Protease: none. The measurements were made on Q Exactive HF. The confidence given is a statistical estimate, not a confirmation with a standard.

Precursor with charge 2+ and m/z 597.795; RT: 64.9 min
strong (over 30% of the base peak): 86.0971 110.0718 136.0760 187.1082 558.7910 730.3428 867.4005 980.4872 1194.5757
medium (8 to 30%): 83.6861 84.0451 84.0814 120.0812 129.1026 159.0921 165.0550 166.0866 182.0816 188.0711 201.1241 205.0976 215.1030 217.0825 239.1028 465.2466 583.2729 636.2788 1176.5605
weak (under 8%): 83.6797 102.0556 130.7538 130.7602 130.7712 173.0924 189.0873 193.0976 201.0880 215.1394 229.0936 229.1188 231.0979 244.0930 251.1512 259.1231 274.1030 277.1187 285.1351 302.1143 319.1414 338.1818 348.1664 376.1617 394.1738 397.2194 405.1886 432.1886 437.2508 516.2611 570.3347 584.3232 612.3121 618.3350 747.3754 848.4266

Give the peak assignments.
84.0451 is immonium E-H2O; 84.0814 is immonium K-NH3; 86.0971 is immonium L/I; 102.0556 is immonium E; 110.0718 is immonium H; 120.0812 is immonium F; 136.0760 is immonium Y; 182.0816 is y1+; 187.1082 is a2+; 189.0873 is int. SE-CO; 215.1030 is b2+; 217.0825 is int. SE; 239.1028 is y2+; 251.1512 is int. LH; 274.1030 is int. SEG; 285.1351 is int. HF; 437.2508 is a4+; 465.2466 is b4+; 583.2729 is y5+; 584.3232 is a5+; 612.3121 is b5+; 730.3428 is y6+; 867.4005 is y7+; 980.4872 is y8+; 1194.5757 is precursor+

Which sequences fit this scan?
1. DVLHFKSEGY (confident, 99%)

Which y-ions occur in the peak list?
y1, y2, y5, y6, y7 and y8.

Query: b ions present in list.
b2, b4 and b5.